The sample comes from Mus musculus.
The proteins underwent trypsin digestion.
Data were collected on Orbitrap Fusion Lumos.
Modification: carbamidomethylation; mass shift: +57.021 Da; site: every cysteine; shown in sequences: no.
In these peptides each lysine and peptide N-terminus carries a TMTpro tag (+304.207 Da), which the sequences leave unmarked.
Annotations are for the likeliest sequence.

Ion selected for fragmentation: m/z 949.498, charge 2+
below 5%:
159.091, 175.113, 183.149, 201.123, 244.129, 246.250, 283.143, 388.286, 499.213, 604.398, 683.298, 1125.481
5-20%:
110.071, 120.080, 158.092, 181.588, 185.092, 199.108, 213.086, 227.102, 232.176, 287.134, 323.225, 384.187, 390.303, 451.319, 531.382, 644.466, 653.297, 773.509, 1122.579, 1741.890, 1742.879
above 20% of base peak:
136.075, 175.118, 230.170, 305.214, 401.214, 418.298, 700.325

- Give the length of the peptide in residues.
  The peptide is 13 residues long.

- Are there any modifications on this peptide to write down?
  Negative.

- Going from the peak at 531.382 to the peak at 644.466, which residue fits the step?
  Measured gap 113.084 versus residue mass 113.084: a match to leucine or isoleucine (L/I).

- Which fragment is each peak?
  175.118 is y1 +R; 401.214 is y3 +PE; 700.325 is y6 +SPD; 1125.481 is y9 +FYD; 418.298 is b1 +L; 531.382 is b2 +L; 644.466 is b3 +I; 773.509 is b4 +E; 158.092 is y1-NH3; 287.134 is y2-NH3; 384.187 is y3-NH3; 499.213 is y4-NH3; 683.298 is y6-NH3; 390.303 is a1; 185.092 is internal SP; 199.108 is internal PE-CO; 213.086 is internal PD; 227.102 is internal PE; 120.080 is Imm-F; 136.075 is Imm-Y; 305.214 is intact tag

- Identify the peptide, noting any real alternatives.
  LLIEFYDSPDPER, probability 0.99

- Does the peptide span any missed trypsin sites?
  It has none.

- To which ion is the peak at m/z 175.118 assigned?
  mz=175.118; ion=y1; description=the last residue (R), charge 1+

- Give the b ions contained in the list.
  b1, b2, b3 and b4.